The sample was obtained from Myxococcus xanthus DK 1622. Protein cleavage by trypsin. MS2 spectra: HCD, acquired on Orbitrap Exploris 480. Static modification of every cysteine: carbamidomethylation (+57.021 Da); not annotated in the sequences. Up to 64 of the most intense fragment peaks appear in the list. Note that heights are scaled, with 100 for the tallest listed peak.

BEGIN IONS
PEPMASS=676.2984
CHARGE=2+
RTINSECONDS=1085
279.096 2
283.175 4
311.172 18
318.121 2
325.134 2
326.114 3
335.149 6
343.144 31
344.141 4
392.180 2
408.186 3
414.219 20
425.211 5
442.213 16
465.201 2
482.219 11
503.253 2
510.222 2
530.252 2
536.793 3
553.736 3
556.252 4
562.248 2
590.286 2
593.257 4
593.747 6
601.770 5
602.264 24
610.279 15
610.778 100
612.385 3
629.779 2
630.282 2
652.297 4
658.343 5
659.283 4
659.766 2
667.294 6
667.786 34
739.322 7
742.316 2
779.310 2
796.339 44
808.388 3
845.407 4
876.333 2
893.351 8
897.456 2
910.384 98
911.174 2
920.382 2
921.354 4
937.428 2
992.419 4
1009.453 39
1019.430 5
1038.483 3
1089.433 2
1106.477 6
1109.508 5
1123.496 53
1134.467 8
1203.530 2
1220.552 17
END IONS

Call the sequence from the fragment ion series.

The precursor ion at m/z 676.2984 carries charge 2+, so its neutral mass is 1350.582 Da.

From the C-terminus, the y series, with water plus one proton (19.018) as its origin:
y2 335.149: +316.131 = a gap (could be C(+57.02) + R, in either order)
y3 482.219: +147.070 = F
y4 610.279: +128.060 = Q
y5 739.322: +129.043 = E
y6 796.339: +57.017 = G
y7 910.384: +114.045 = N
y8 1009.453: +99.069 = V
y9 1123.496: +114.043 = N
y10 1220.552: +97.056 = P
Step from the final y ion to the whole peptide (MH+): 131.04 = M

b-ion series, N-terminus onward, starting at 1.007 (a proton):
b(n) 343.144: +342.137 = a gap (residues unknown)
b(n) 442.213: +99.069 = V
b(n) 556.252: +114.039 = N
b(n) 742.316: +186.064 = a gap (could be W, or A + D, or E + G, in either order)

Reading, N- to C-terminus: MPNVNGEQF{316.131} (unresolved stretches are given as masses).

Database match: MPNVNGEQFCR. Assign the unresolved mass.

316.131: C[Carbamidomethyl]R, 316.132 by calculation
The peptide's calculated mass is 1350.581 Da.

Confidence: 99%
Interpreted peaks:
mz,ion
610.778,y10++
910.384,y7+
1123.496,y9+
796.339,y6+
1009.453,y8+
667.786,prec-NH3++
343.144,b3+
602.264,y10-NH3++
414.219,a4+
311.172,internal-PNV
1220.552,y10+
442.213,b4+
610.279,y4+
482.219,y3+
893.351,y7-NH3+
739.322,y5+
335.149,y2+
1106.477,y9-NH3+
667.294,prec-H2O++
601.770,y10-H2O++
992.419,y8-NH3+
556.252,b5+
326.114,b3-NH3+
553.736,y9-NH3++
325.134,b3-H2O+
1203.530,y10-NH3+
742.316,b7+
562.248,y9++
779.310,y6-NH3+
318.121,y2-NH3+